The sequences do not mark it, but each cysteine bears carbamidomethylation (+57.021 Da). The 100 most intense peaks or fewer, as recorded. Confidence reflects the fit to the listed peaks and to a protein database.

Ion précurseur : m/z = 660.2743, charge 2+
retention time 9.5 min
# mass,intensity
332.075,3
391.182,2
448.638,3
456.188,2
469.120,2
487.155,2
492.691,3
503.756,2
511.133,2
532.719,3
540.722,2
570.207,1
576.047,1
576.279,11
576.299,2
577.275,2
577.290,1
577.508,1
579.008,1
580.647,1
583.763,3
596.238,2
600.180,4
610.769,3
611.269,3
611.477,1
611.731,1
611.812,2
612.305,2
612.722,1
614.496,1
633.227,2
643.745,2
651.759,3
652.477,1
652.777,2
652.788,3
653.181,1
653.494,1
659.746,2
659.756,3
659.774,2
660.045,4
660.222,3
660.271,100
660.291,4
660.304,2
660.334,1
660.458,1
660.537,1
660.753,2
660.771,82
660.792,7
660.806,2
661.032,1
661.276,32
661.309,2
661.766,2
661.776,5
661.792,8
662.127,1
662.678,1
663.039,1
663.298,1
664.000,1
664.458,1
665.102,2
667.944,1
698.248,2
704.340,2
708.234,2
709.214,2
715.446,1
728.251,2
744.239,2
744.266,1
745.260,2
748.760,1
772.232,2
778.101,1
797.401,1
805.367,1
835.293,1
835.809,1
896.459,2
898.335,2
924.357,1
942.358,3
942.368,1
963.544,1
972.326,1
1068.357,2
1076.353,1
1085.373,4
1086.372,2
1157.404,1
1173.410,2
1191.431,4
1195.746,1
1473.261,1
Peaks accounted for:
precursor^2+	660.271
y5	576.279
y9	1191.431
b8-17	1085.373
b7	942.358
precursor-17^2+	651.759
b8-17 isotope	1086.372
y6	704.340
b9	1173.410
b3	487.155
b7-18	924.357
b5	744.266
ID: KDY[Phospho]EQPTCAK (confidence 0.98)
Formula: C52H83N14O22PS
Calculated monoisotopic mass: 1318.5265 Da
Precursor error: +5.7 ppm
Intensity explained: 33%
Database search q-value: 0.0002
Protein match: Protein TASOR (TASOR, Q9UK61)
Position in protein: 823-832
Measured neutral mass: 1318.534 Da

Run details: Source organism: Homo sapiens. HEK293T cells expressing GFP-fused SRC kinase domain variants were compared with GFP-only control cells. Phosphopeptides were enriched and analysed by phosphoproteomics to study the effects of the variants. Sample conditions: strain: HEK293T; material: cell lysate; extract: TiO2 phosphopeptide enrichment. Protease for the digest: trypsin.